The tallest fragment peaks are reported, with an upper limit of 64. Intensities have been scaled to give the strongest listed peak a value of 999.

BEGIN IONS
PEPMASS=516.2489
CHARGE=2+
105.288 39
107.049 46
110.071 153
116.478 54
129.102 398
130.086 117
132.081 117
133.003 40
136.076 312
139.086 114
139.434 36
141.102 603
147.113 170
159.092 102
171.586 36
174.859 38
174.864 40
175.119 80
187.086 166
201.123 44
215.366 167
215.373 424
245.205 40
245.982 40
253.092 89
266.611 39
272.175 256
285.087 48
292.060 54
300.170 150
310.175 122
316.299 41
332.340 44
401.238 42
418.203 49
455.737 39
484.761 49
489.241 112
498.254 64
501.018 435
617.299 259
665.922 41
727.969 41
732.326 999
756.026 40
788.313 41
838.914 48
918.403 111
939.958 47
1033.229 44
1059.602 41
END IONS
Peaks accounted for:
175.12 y1 +R
418.20 y3 +EN
489.24 y4 +A
617.30 y5 +Q
732.33 y6 +D
918.40 y7 +W
300.17 b2 +LW
272.18 a2
159.09 imm W
Proposed sequence: LWDQAENR [99%]
Taxon: Synechocystis sp.
Observed mass: 1030.483 Da

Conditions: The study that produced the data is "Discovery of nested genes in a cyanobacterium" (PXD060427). The sample originates from Synechocystis sp. PCC 6803. Recorded for this sample: strain: PCC 6803 wild type; material: cells; genotype: wild type carrying rhamnose-inducible FLAG-tagged protein plasmid; medium: CD medium, high-density cultivation; time: 24 h after rhamnose induction; extract: anti-FLAG co-immunoprecipitation eluate. Proteolysis was carried out with trypsin. MS/MS acquired on Q Exactive HF. Note that fragments of known charge are reported as if singly charged.